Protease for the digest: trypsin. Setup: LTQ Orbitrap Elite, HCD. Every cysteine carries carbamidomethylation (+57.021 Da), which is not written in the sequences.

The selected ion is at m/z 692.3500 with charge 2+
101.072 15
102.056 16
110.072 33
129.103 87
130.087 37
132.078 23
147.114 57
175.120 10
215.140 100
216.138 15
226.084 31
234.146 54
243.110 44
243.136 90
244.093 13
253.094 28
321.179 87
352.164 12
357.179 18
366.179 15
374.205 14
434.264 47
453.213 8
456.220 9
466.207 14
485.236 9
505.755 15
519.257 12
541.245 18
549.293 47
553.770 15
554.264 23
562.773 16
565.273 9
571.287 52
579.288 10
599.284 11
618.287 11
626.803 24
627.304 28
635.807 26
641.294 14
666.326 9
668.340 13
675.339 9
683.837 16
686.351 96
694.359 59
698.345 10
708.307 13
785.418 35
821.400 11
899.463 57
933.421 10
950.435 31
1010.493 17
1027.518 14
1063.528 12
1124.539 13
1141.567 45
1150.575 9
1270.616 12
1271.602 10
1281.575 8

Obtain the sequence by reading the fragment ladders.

A precursor at m/z 692.3500 with charge 2+ means a neutral mass of 1382.685 Da.

Reading the y ions from the C-terminus, with water plus a proton (19.018) as the start:
y1 147.114: +128.096 = K
y2 234.146: +87.032 = S
y3 321.179: +87.033 = S
y4 434.264: +113.085 = L/I
y5 549.293: +115.029 = D
y6 686.351: +137.058 = H
y7 785.418: +99.067 = V
y8 899.463: +114.045 = N
y9 1027.518: +128.055 = Q
y10 1141.567: +114.049 = N
y11 1270.616: +129.049 = E
From the final y ion to the full peptide (MH+): 113.08 = L/I

b ladder (N-terminus first), start = proton (1.007):
b2 243.136: +242.129 = a gap, perhaps E + L/I, or K + N
b3 357.179: +114.043 = N
b4 485.236: +128.057 = Q
b5 599.284: +114.048 = N
b6 698.345: +99.061 = V
b8 950.435: +252.090 = a gap, perhaps D + H
b9 1063.528: +113.093 = L/I
Subtracting water and the last b ion from MH+: 302.15 = an unassigned stretch

Assigned peptide IENQNVHDISSK, theoretical mass 1382.679 Da. The steps do not tell L from I, so the letters chosen there are not shown by the ladders.

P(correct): 99%
Labelled peaks:
  215.14 a2
  686.35 y6
  243.14 b2
  321.18 y3
  129.10 y1-H2O
  147.11 y1
  899.46 y8
  234.15 y2
  571.29 y10^2
  434.26 y4
  549.29 y5
  1141.57 y10
  243.11 internal NQ
  130.09 y1-NH3
  785.42 y7
  110.07 imm. H
  226.08 internal EN-H2O
  950.44 b8
  253.09 internal HD
  627.30 y11-H2O^2 M+1
  635.81 y11^2
  626.80 y11-H2O^2
  357.18 b3
  1010.49 y9-NH3
  562.77 y10-NH3^2
  102.06 imm. E
  683.84 parent-NH3^2
  216.14 y2-H2O
  505.76 y9-NH3^2
  366.18 internal HDI
  101.07 imm. Q
  466.21 internal NVHD
  1027.52 y9
  668.34 y6-H2O
  1124.54 y10-NH3
  244.09 internal EN
  1270.62 y11
  1063.53 b9
  352.16 internal VHD
  599.28 b5
  933.42 b8-NH3
  698.35 b6
  456.22 internal NQNV
  485.24 b4
  453.21 internal HDIS